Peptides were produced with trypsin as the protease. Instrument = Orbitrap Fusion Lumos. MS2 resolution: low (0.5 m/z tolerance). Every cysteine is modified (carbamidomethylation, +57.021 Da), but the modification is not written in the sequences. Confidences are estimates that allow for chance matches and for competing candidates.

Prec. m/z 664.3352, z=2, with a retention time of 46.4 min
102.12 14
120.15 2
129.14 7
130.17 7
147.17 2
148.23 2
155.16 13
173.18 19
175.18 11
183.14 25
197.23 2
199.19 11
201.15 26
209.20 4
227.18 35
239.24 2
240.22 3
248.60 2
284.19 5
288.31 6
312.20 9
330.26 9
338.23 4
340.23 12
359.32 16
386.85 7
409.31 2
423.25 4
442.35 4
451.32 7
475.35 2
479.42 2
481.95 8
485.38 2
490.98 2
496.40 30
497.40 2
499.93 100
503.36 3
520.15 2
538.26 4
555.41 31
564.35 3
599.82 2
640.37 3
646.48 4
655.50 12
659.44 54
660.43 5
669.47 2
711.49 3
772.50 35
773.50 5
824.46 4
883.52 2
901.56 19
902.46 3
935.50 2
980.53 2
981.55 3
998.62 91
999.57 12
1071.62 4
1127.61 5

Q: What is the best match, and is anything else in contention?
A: EAEPEIYHAIR (confident, 99%)

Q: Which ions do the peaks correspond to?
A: 499.93 (y8++); 998.62 (y8); 659.44 (y5); 772.50 (y6); 555.41 (y9-H2O++); 496.40 (y4); 201.15 (b2); 183.14 (b2-H2O); 173.18 (a2); 901.56 (y7); 359.32 (y3); 102.12 (a1); 999.57 (y8 isotope); 655.50 (precursor-H2O++); 175.18 (y1); 312.20 (b3-H2O); 330.26 (b3 or y5++); 451.32 (y7++); 386.85 (y6++); 288.31 (y2); 1127.61 (y9); 660.43 (y5 isotope); 773.50 (y6 isotope); 442.35 (y7-H2O++); 538.26 (b5-H2O); 902.46 (y7 isotope); 981.55 (y8-NH3); 564.35 (y9++); 409.31 (b4-H2O); 669.47 (b6); 497.40 (y4 isotope); 883.52 (y7-H2O)

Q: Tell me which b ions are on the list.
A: b2 and b6.

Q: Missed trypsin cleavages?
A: There are none.

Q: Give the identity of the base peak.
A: For m/z 499.93, the assignment is y8++: the last 8 residues (PEIYHAIR), charge 2+.